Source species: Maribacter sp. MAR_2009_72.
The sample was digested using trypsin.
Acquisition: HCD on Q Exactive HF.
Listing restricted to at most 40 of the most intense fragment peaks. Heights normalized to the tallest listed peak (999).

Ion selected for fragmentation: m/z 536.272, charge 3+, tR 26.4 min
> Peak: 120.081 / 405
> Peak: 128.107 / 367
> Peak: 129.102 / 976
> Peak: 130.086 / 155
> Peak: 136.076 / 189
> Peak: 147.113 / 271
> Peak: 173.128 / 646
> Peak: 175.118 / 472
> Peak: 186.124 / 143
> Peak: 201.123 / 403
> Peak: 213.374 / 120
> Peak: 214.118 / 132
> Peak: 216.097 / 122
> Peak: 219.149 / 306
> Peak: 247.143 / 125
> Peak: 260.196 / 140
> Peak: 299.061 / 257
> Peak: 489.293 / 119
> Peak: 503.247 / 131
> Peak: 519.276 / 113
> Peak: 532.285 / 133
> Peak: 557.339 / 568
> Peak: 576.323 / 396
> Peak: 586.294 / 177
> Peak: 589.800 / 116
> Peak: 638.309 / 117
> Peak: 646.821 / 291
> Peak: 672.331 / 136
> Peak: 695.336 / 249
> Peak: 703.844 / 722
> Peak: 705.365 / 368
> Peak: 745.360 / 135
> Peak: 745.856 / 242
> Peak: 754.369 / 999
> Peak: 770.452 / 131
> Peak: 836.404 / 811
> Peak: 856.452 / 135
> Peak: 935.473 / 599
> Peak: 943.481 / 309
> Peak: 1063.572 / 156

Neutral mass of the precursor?
With 1.00728 as the proton mass, (m/z − 1.00728) × 3 = 1605.794 Da.

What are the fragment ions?
m/z 754.369: y12 2+
m/z 836.404: y6
m/z 703.844: y11 2+
m/z 173.128: a2
m/z 935.473: y7
m/z 175.118: y1
m/z 201.123: b2
m/z 576.323: y4
m/z 705.365: y5
m/z 646.821: y10 2+
m/z 695.336: y11-NH3 2+
m/z 745.856: y12-NH3 2+
m/z 1063.572: y8
m/z 672.331: b6
m/z 745.360: y12-H2O 2+
m/z 532.285: y8 2+
m/z 503.247: y12 3+
m/z 216.097: int. TN
m/z 489.293: y3
m/z 638.309: y10-NH3 2+
m/z 589.800: y9 2+

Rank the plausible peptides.
  VTNNDKVMESWKR, almost certain